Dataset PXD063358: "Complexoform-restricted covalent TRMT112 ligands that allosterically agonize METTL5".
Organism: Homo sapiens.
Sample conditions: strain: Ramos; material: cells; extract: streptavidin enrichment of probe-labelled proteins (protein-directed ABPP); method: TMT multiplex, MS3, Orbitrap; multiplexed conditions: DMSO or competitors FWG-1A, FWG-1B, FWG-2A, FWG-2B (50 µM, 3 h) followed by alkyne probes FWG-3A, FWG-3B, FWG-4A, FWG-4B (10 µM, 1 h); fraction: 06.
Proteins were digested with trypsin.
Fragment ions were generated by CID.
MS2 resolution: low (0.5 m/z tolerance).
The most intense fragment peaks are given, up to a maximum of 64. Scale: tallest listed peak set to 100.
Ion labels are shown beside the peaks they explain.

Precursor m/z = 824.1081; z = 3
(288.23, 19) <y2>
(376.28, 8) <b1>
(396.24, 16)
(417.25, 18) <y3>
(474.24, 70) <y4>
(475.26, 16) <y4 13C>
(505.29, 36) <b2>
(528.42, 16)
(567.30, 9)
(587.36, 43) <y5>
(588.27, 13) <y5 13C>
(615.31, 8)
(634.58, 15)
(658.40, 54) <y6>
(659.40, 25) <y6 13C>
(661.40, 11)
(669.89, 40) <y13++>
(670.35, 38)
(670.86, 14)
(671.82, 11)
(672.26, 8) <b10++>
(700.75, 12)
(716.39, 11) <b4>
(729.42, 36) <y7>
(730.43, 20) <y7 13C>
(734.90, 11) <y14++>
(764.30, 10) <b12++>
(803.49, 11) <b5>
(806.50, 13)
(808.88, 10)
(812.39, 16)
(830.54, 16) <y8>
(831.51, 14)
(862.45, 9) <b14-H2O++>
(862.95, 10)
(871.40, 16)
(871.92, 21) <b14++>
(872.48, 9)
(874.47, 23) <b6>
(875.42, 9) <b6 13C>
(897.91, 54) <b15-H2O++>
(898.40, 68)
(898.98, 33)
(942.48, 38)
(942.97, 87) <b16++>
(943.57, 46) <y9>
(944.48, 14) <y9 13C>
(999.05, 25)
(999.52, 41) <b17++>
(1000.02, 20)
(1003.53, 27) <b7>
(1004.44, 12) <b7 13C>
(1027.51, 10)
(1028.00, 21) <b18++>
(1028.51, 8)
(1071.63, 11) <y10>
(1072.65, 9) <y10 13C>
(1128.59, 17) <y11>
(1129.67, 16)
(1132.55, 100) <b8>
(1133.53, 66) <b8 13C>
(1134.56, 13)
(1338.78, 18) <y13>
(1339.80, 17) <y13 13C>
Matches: {"[+304.2071]-AEPNSAEEPLGQLTAALGELR": 0.99}
Modified residues: a TMTpro tag on the N-terminus | Elemental formula: C100[13C]7H177N27[15N]2O37 | Theoretical neutral mass: 2469.3036 Da | Precursor error: -0.4 ppm | Intensity explained: 70% | Cleavages seen: 17 of 20 | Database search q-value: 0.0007 | Source protein: Fanconi anemia group A protein (FANCA, O15360) | Position in protein: 641-661 | Species: Homo sapiens | Order not shown by the fragments: P3-N4, P9-L10, L20-R21